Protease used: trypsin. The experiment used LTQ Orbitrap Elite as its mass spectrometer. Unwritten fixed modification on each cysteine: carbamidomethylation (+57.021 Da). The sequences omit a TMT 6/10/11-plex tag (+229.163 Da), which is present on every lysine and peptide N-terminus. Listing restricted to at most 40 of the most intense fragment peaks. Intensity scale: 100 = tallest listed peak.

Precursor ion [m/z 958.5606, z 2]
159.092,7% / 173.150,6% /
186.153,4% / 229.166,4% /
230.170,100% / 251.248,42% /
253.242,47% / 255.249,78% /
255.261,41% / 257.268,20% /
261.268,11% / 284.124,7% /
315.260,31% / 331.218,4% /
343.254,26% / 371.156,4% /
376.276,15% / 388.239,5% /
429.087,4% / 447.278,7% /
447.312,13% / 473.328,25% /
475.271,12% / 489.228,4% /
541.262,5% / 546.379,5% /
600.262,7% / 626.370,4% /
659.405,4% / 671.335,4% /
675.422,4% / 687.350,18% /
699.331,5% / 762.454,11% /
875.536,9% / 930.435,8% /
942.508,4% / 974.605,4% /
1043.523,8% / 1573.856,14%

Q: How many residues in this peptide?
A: 14 amino acid residues.

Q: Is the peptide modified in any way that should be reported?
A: No modifications to list.

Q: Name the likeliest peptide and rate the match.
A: IPGESTQVLSEVAK - 99%

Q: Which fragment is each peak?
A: whole tag at 230.17 | int. PGE at 284.12 | a1 at 315.26 | b1 at 343.25 | int. PGES at 371.16 | y1 at 376.28 | y2 at 447.31 | y3 at 546.38 | int. PGESTQ at 600.26 | b4 at 626.37 | y4 at 675.42 | y5 at 762.45 | y6 at 875.54 | b7 at 942.51 | y7 at 974.61 | y13 at 1573.86